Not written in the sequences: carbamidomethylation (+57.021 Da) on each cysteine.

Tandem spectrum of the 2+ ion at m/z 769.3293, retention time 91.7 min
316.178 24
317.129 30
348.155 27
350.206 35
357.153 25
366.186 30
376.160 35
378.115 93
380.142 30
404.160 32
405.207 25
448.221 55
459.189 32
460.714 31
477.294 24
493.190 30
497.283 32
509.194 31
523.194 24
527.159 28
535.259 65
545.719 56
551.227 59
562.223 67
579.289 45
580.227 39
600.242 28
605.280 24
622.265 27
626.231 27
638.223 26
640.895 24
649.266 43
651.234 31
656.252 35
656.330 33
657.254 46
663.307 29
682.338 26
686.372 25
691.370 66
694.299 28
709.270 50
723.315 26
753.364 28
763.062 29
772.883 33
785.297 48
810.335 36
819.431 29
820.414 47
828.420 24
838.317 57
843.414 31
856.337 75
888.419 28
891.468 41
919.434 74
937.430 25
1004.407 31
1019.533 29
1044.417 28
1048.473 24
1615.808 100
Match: FETDYEAFSCGVL
Certainty: 0.99
PTMs: only the fixed ones
Calculated mass: 1536.6443 Da
Matched intensity: 16%
From protein: Uncharacterized protein C30D11.11 (SPAC30D11.11, Q09910)
Protein positions: 430-442
Species: Schizosaccharomyces pombe
Residues the ladder does not order: F1-D4, C10-L13
Labelled peaks: {"y4": 448.221, "b4": 493.190, "y5": 535.259, "b5": 656.252, "y7": 753.364, "b6": 785.297, "b7-H2O": 838.317, "b7": 856.337}

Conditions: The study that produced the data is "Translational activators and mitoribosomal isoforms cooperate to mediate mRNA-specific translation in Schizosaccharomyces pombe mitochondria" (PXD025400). The biological material was derived from Schizosaccharomyces pombe 927. Enzyme: trypsin. MS used: timsTOF Pro.